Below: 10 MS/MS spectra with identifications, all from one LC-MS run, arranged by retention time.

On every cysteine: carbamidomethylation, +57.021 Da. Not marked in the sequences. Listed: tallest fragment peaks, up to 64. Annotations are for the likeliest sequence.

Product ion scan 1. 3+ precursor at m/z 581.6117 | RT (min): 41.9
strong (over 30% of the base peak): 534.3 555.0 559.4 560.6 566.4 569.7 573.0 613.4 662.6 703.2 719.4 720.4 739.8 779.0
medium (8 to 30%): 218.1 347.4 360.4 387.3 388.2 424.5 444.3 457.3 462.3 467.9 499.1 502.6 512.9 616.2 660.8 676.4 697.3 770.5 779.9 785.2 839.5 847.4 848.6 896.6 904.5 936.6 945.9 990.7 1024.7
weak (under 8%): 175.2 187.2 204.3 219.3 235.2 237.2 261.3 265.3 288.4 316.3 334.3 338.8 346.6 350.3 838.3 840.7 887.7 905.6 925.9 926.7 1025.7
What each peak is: y1 +R (175.2) | y3 +VL (387.3) | y4 +D (502.6) | y5 +G (559.4) | y6 +C (719.4) | y6^2+ (360.4) | y7 +Q (847.4) | y7^2+ (424.5) | y8 +G (904.5) | y9^2+ +Y (534.3) | y13^2+ (779.0) | b2 +GE (187.2) | b3 +M(ox) (334.3) | b4 +K (462.3) | b6 +IT (676.4) | b6^2+ (338.8) | b7 +Y (839.5) | b8 +G (896.6) | b9 +Q (1024.7) | b9^2+ (512.9) | b14^2+ (785.2) | y6 isotope (720.4) | b7 isotope (840.7) | y8 isotope (905.6) | b9 isotope (1025.7)
Best candidate: GEM(ox)KITYGQCGDVLR - near certain, 99%
Theoretical neutral mass: 1741.8127 Da; Intensity explained: 42%

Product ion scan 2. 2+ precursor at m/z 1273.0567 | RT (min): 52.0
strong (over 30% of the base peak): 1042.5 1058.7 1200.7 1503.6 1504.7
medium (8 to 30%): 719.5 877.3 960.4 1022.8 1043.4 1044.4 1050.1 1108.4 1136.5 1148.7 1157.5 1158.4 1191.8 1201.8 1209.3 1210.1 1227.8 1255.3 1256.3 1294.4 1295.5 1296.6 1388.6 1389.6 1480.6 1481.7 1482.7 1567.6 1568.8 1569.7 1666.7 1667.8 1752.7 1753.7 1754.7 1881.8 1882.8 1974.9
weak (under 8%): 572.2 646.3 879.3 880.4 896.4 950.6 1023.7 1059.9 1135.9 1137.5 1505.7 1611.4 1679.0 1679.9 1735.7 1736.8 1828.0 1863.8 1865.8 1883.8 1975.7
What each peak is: y4 (572.2) | y5 +F (719.5) | y6 +C (879.3) | y7 +Y (1042.5) | y8 +D (1157.5) | y9 +H (1294.4) | y10 +W (1480.6) | y11 +S (1567.6) | y13 +GQ (1752.7) | y13^2+ (877.3) | y14 +E (1881.8) | y15^2+ +Y (1022.8) | y16^2+ +A (1058.7) | y17^2+ +V (1108.4) | b13 (1388.6) | b14 +D (1503.6) | b15 +Y (1666.7) | b19^2+ (1135.9) | y13-NH3 (1735.7) | y14-H2O (1863.8) | b7-H2O (646.3) | b10-H2O (960.4) | y7 isotope (1043.4) | y8 isotope (1158.4) | y9 isotope (1295.5) | b13 isotope (1389.6) | y10 isotope (1481.7) | b14 isotope (1504.7) | y11 isotope (1568.8) | b15 isotope (1667.8) | y13 isotope (1753.7) | y14 isotope (1882.8)
Best candidate: GSSVVAYEGQSWHDYCFHCKK - near certain, 99%
Theoretical neutral mass: 2544.0951 Da; Intensity explained: 57%

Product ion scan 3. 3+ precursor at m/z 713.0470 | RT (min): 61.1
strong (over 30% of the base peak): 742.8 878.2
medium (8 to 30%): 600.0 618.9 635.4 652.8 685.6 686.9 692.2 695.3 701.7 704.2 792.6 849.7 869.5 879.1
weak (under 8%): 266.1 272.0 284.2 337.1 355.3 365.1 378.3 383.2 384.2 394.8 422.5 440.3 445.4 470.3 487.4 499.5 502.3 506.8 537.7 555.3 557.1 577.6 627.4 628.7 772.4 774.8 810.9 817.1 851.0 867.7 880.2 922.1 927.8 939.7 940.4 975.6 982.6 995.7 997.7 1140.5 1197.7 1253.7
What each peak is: y10 (1140.5) | y11 +L (1253.7) | y11^2+ (627.4) | y12^2+ +E (692.2) | b5 (555.3) | b9 (997.7) | b15^2+ (817.1) | b16^2+ +T (867.7)
Best candidate: NAQLQSLELAHADQLTKEK - very likely, 90%
Theoretical neutral mass: 2136.1175 Da; Intensity explained: 11%

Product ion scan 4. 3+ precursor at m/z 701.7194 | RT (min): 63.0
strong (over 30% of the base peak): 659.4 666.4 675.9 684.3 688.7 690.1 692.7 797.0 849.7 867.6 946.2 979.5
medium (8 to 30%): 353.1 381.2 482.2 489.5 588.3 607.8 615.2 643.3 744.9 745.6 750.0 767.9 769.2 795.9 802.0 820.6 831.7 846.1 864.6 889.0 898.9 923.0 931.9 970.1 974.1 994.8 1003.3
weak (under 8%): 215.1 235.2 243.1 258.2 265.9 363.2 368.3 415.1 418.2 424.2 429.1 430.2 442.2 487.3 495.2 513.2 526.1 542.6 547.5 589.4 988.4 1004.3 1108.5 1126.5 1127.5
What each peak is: y3 +PHK (381.2) | y6^2+ +KLL (368.3) | y7 +E (864.6) | y8^2+ +L (489.5) | y14^2+ (795.9) | y15^2+ +A (831.7) | b2 +EL (243.1) | b4 +QA (442.2) | b5 +A (513.2) | b11 (1126.5) | b18^2+ (979.5) | y3-H2O (363.2) | b3-H2O (353.1) | b4-H2O (424.2) | b5-H2O (495.2) | b11-H2O (1108.5) | b13-H2O^2+ (675.9) | b18-H2O^2+ (970.1) | a2 (215.1)
Best candidate: ELQAAGKSPEDLEKLLPHK - near certain, 99%
Theoretical neutral mass: 2102.1372 Da; Intensity explained: 23%

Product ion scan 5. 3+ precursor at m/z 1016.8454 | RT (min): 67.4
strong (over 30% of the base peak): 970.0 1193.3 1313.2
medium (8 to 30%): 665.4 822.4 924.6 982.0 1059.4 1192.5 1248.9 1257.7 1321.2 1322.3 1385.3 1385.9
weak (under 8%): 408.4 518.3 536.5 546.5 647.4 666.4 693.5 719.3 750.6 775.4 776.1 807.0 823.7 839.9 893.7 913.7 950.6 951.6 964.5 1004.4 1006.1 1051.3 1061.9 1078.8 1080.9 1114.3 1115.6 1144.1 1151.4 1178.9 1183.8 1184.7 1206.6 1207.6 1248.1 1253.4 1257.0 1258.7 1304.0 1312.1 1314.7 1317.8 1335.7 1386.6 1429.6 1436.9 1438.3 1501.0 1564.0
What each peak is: y5 (546.5) | y6 +F (693.5) | y7 +E (822.4) | y8 +K (950.6) | y9 +Q (1078.8) | y11 +EQ (1335.7) | y12 +T (1436.9) | y14^2+ +EL (839.9) | y18^2+ (1059.4) | y19^2+ +L (1115.6) | y20^2+ +G (1144.1) | y21^2+ +P (1192.5) | y23^2+ +QE (1321.2) | y24^2+ +K (1385.3) | b4 (408.4) | b5 +Q (536.5) | b6 +E (665.4) | b14^2+ (750.6) | b15^2+ +L (807.0) | b20^2+ (1114.3) | b21^2+ +E (1178.9) | b5-H2O (518.3) | b6 isotope (666.4)
Best candidate: AAHKQEPGLGFSFELTEQQKEFQATAR - near certain, 99%
Theoretical neutral mass: 3047.5101 Da; Intensity explained: 23%

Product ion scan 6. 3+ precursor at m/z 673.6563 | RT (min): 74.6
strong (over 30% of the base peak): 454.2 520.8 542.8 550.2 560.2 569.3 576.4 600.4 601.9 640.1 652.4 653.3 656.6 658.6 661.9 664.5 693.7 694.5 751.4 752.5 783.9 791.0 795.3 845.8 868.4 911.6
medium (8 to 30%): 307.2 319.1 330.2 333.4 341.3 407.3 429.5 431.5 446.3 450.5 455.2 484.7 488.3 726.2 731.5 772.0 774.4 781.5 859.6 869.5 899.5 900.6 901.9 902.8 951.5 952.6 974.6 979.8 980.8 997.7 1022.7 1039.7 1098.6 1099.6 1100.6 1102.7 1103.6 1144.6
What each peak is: y2 +CK (307.2) | y3 +F (454.2) | y4 +D (569.3) | y6 +LV (781.5) | y7 +S (868.4) | y9 +FE (1144.6) | y12^2+ +QKT (751.4) | y13^2+ +S (795.3) | y14^2+ +T (845.8) | y16^3+ +PM (640.1) | b3 +TPM (330.2) | b7 (774.4) | b9 +TF (1022.7) | b10^2+ +E (576.4) | b13^2+ +SLV (726.2) | y3 isotope (455.2)
Best candidate: TPMTSQKTFESLVDFCK - near certain, 99%
Theoretical neutral mass: 2017.9489 Da; Intensity explained: 27%

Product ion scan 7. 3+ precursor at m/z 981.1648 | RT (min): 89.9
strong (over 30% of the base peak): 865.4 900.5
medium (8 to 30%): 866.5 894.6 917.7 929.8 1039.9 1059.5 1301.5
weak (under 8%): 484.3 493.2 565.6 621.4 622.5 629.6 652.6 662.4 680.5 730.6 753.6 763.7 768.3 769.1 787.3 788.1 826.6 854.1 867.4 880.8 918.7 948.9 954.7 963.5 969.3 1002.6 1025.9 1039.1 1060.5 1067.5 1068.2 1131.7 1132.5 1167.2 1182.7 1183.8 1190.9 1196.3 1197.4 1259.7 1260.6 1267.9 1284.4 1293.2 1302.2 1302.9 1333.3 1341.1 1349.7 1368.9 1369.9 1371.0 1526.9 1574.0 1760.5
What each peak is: y4 (493.2) | y6 +GA (621.4) | y7 +F (768.3) | y8 +P (865.4) | y9 +H (1002.6) | y10 +G (1059.5) | y12 +SL (1259.7) | y17^2+ (880.8) | y20^2+ +FNI (1067.5) | y21^2+ +K (1131.7) | y22^2+ +E (1196.3) | y24^2+ +PL (1301.5) | y25^2+ +P (1349.7) | y25^3+ (900.5) | b7 (680.5) | b20^2+ (1039.1) | y25-H2O^3+ or y25-NH3^3+ (894.6) | y8 isotope (866.5) | y10 isotope (1060.5) | y12 isotope (1260.6)
Best candidate: VGSPPLEKFNIWGGSLSLGHPFGATGCR - near certain, 99%
Theoretical neutral mass: 2940.4705 Da; Intensity explained: 64%

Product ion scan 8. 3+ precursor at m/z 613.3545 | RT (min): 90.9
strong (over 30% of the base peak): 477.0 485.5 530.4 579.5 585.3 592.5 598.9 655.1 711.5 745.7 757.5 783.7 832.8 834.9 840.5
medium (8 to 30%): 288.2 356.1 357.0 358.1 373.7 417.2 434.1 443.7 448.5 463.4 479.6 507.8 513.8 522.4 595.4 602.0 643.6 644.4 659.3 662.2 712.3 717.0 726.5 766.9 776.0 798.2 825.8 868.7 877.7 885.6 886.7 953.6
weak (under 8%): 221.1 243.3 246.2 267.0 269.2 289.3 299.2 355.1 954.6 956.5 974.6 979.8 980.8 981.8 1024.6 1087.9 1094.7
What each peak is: y2 +LR (288.2) | y3 +E (417.2) | y4 +I (530.4) | y5 +L (643.6) | y6 +N (757.5) | y7 +Q (885.6) | b6 (726.5) | b8 +GG (840.5) | b9 +I (953.6) | b12^2+ +QNL (655.1) | b13^2+ +I (711.5) | b14^2+ +E (776.0) | b15^2+ +L (832.8) | y10-H2O (1094.7) | b2-NH3 (269.2) | y7 isotope (886.7) | b9 isotope (954.6)
Best candidate: REIIDVGGIQNLIELR - near certain, 99%
Theoretical neutral mass: 1837.0421 Da; Intensity explained: 35%

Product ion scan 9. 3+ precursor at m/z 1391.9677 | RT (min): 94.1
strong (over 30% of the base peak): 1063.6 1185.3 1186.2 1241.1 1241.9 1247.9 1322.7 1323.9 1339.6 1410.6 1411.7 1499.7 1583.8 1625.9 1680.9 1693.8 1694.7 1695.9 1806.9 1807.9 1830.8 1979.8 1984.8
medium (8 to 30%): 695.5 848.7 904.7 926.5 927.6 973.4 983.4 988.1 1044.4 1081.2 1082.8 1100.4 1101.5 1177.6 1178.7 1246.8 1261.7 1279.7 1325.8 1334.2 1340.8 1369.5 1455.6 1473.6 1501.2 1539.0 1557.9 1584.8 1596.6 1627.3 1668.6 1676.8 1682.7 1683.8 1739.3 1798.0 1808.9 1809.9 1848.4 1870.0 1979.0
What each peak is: y6 (695.5) | y8 +CK (983.4) | y11 +QEV (1339.6) | y13 +ED (1583.8) | y22^2+ (1241.1) | y24^2+ +AD (1334.2) | b8 (926.5) | b9 +H (1063.6) | b11 +DT (1279.7) | b12 +M (1410.6) | b15 +PAD (1693.8) | b16 +L (1806.9) | b18^2+ +PA (988.1) | b23^2+ (1246.8) | b29^2+ (1596.6) | b35^2+ (1979.0) | b11-H2O (1261.7) | b33-H2O^2+ (1870.0) | y18^2+ or b19^2+ (1044.4) | y35^3+ or y11-NH3 (1322.7) | y11 isotope (1340.8) | b12 isotope (1411.7) | y13 isotope (1584.8) | b16 isotope (1807.9)
Best candidate: AHCLSEVEHDTMPADLPAIAADFVEDQEVCKNYAEAK - near certain, 99%
Theoretical neutral mass: 4172.8765 Da; Intensity explained: 38%

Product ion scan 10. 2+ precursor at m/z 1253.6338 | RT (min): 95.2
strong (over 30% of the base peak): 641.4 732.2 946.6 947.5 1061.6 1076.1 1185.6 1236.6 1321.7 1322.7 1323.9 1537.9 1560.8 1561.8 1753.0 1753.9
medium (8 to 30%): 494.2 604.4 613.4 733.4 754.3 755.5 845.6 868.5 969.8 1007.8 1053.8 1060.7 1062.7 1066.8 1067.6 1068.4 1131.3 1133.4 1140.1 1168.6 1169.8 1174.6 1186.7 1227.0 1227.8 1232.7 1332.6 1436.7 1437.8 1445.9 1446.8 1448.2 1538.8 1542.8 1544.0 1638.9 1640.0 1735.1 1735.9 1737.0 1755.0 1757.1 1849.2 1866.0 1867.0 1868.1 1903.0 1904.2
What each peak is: y5 (604.4) | y7 +IK (845.6) | y8 +T (946.6) | y9 +D (1061.6) | y10 +L (1174.6) | y11 +F (1321.7) | y12 +D (1436.7) | y13 +T (1537.9) | y14 +T (1638.9) | y15 +N (1753.0) | y16 +L (1866.0) | y19^2+ +EHF (1140.1) | b4 (494.2) | b5 +F (641.4) | b6 +L (754.3) | b7 +N (868.5) | b10 +TTD (1185.6) | b11 +F (1332.6) | b12 +L (1445.9) | b13 +D (1560.8) | b16 +TIK (1903.0) | y18-H2O^2+ (1066.8) | b10-NH3 (1168.6) | b13-H2O (1542.8) | y8 isotope (947.5) | y9 isotope (1062.7) | b10-NH3 isotope (1169.8) | b10 isotope (1186.7) | y11 isotope (1322.7) | y13 isotope (1538.8) | b13 isotope (1561.8) | y14 isotope (1640.0) | y15 isotope (1753.9) | y16 isotope (1867.0)
Best candidate: LNEHFLNTTDFLDTIKSNLDR - near certain, 99%
Theoretical neutral mass: 2505.2500 Da; Intensity explained: 62%

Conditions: Digestion enzyme: trypsin. Expect fragment mass errors of up to 0.5 m/z.